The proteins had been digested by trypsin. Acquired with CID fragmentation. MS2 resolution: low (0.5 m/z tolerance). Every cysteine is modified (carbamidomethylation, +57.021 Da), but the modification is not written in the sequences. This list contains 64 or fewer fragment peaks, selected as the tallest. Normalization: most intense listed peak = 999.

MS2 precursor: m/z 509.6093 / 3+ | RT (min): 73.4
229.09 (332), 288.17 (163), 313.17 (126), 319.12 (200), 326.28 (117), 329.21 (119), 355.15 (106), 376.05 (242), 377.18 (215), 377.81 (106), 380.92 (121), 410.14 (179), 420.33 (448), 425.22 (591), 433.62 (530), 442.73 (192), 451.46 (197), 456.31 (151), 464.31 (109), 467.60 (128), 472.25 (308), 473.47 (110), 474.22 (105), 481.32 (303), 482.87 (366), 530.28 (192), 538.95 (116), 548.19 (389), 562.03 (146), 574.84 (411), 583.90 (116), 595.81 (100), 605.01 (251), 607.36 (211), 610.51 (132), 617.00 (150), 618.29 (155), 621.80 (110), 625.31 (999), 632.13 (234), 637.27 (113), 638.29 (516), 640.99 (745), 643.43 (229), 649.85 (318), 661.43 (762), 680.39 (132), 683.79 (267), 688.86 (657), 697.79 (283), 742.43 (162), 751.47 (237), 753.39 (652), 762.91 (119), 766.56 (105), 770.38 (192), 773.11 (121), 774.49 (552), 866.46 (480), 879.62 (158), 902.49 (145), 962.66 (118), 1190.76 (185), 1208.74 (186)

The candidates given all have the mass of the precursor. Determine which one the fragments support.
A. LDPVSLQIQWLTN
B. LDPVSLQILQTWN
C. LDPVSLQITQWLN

B; LDPVSLQILQTWN.

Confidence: 99%
Ions assigned: {"y2": 319.12, "y3": 420.33, "y4": 548.19, "y5": 661.43, "y6": 774.49, "y7": 902.49, "b2": 229.09, "b3": 326.28, "b4": 425.22, "b6": 625.31, "b6(2+)": 313.17, "b7": 753.39, "b8": 866.46, "b8(2+)": 433.62, "b11": 1208.74, "b11(2+)": 605.01, "b12(2+)": 697.79, "b6-H2O": 607.36, "b9-H2O(2+)": 481.32, "b11-H2O(2+)": 595.81, "b12-H2O(2+)": 688.86}